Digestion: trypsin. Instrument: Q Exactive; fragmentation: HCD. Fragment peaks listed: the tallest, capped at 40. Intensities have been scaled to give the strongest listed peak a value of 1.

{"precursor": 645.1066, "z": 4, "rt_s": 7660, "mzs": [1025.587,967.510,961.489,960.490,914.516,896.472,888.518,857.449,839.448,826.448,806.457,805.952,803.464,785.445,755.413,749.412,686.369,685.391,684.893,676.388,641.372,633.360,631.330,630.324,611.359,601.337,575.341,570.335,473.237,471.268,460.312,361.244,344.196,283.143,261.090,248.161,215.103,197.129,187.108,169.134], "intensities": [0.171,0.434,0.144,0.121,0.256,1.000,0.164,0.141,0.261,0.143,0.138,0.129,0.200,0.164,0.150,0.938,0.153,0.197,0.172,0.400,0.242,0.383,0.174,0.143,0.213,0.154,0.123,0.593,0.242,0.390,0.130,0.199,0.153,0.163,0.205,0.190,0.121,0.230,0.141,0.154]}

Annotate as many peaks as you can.
248.161  y2
361.244  y3
460.312  y4
575.341  y5
676.388  y6
839.448  y7
896.472  y8
967.510  y9
471.268  b5
570.335  b6
641.372  b7
755.413  b9
826.448  b10
1025.587  b12
611.359  b14^2+
684.893  b15^2+
749.412  b16^2+
805.952  b17^2+
169.134  int PV-28
187.108  int DV-28
197.129  int PV
215.103  int DV
344.196  int PVF
473.237  int PVFE
685.391  b15^2+ iso1
806.457  b17^2+ iso1

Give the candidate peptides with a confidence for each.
{"RGTGVVAGGAAKPVFELAGYTDVLTK": "99%"}
Probably co-isolated: IHHANLVNFGVVPLEFK/3 at m/z 645.36, with y5 633.360, b6 686.369, b7 785.445, y8 888.518